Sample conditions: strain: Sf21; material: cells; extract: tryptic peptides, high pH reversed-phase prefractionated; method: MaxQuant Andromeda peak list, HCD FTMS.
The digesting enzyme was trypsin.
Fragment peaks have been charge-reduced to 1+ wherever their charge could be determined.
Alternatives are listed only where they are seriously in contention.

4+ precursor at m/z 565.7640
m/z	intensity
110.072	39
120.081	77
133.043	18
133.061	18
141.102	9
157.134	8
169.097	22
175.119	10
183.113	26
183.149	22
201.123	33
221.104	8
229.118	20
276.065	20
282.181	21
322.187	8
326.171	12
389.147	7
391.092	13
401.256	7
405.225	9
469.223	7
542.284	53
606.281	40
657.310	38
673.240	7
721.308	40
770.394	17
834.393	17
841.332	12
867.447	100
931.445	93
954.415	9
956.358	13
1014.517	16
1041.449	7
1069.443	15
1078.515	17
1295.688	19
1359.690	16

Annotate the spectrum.
y7-CH4SO 867.447; y7 931.445; imm(F) 120.081; y4-CH4SO 542.284; y5 721.308; y4 606.281; imm(H) 110.072; y5-CH4SO 657.310; a2 201.123; int(PA) 169.097; int(PAL) 282.181; b2 229.118; int(DC[Carbamidomethyl]) 276.065; y11-CH4SO 1295.688; imm(C(cam)) 133.043; y8 1078.515; y6 834.393; y6-CH4SO 770.394; y11 1359.690; y8-CH4SO 1014.517; b9 1069.443; int(DC[Carbamidomethyl]D) 391.092; int(PID) 326.171; y1 175.119; int(PA-CO) 141.102; y3-CH4SO 405.225; y2 322.187; b3 389.147; y3 469.223; a9 1041.449

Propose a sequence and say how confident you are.
1) LDC[Carbamidomethyl]DLM[Oxidation]HPALFPIDHM[Oxidation]FR: 99%

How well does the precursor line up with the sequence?
From the calculated m/z, 565.7642, an error of -0.3 ppm follows.